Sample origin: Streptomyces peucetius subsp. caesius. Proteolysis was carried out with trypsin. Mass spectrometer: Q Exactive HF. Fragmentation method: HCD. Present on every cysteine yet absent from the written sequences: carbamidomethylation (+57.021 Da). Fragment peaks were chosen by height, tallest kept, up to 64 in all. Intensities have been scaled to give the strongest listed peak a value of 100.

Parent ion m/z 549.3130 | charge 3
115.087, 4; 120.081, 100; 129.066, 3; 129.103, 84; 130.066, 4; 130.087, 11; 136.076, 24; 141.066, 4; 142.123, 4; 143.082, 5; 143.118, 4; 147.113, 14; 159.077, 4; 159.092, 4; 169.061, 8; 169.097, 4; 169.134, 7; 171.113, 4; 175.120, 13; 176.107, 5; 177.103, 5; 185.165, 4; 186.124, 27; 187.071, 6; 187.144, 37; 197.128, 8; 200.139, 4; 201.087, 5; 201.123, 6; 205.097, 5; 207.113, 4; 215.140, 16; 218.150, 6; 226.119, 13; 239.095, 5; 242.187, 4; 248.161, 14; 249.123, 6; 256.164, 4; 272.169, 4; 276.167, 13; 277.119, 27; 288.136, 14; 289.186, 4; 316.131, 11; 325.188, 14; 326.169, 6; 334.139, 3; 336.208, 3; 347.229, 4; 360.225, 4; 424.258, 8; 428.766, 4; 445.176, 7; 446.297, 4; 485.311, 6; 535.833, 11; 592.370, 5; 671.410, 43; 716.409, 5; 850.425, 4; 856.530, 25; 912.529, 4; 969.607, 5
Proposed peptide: EGFELTIGKPQVVTK
Estimated confidence: 99%
PTMs: none; Error: +5.2 ppm; Explained intensity: 70%; Cleavages seen: 11 of 14; Protein match: Large ribosomal subunit assembly factor BipA (typA, A0ABY6IB10); Position in protein: 405-419; Organism: Streptomyces peucetius; Observed mass: 1644.917 Da; Order taken from the database: E1-G2, G8-K9, P10-Q11
Fragment ions: 120.081: Imm-F, 129.103: y1-H2O, 130.087: y1-NH3, 143.118: int(IG-CO), 147.113: y1, 159.077: a2, 169.061: b2-H2O, 171.113: int(IG), 177.103: int(GF-CO), 186.124: int(GK), 187.071: b2, 201.123: int(VT), 205.097: int(GF), 215.140: y4-NH3++, 226.119: int(PQ), 248.161: y2, 249.123: int(FE-CO), 277.119: int(FE), 316.131: b3-H2O, 325.188: int(PQV), 334.139: b3, 336.208: y6++, 347.229: y3, 424.258: int(PQVV), 428.766: y8++, 445.176: b4-H2O, 446.297: y4, 485.311: y9++, 535.833: y10++, 592.370: y11++, 671.410: y6, 856.530: y8, 969.607: y9